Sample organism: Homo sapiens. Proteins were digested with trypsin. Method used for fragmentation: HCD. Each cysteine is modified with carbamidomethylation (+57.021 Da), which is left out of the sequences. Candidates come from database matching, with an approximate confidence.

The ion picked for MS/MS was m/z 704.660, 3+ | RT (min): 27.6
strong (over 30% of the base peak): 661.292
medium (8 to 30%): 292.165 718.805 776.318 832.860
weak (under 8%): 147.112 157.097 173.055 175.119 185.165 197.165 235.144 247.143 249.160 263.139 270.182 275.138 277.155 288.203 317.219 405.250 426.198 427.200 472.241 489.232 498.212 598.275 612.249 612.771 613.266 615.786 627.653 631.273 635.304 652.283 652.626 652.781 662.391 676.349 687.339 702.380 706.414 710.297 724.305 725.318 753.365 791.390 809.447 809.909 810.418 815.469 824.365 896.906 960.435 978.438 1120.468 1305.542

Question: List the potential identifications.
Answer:
* [+43.0058]-IYKLDDPSCPRPECYR 99%

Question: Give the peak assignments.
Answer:
mz,ion
157.097,b1
175.119,y1
292.165,a2
405.250,internal YKL
472.241,internal KLDD
489.232,y7++
498.212,y3
598.275,y14+++
612.771,y9++
652.283,y10-H2O++
652.626,y15+++
652.781,y10-NH3++
661.292,y10++
710.297,y11-NH3++
718.805,y11++
724.305,y5
776.318,y12++
791.390,b6
832.860,y13++
896.906,y14++
960.435,y7-NH3
978.438,y15++
1120.468,y8-NH3